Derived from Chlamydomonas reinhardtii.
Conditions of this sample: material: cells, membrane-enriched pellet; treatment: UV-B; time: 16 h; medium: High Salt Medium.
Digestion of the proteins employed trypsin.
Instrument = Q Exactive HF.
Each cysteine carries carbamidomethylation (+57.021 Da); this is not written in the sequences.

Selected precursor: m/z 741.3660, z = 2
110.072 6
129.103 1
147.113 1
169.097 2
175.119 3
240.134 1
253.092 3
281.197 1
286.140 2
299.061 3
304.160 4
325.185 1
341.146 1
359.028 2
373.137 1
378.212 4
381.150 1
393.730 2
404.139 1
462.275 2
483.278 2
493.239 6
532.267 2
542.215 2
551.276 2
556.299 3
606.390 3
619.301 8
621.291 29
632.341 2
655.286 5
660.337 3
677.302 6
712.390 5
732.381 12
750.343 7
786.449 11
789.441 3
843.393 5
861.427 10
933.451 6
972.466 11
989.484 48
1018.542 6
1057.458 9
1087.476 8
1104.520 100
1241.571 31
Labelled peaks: 1104.520 y(9), 989.484 y(8), 1241.571 y(10), 621.291 b(5), 732.381 y(6), 972.466 y(8)-17, 861.427 y(7), 619.301 y(5), 1087.476 y(9)-17, 750.343 b(6), 110.072 imm. H, 493.239 b(4), 304.160 y(2), 378.212 b(3), 253.092 int. HD, 175.119 y(1), 532.267 y(4), 381.150 int. HDQ
Sequence: [Formyl]-LVHDQELSVEER
Certainty: fairly confident
Source protein: 14-3-3-like protein (P52908)
Position in protein: 34-45
Observed mass: 1480.717 Da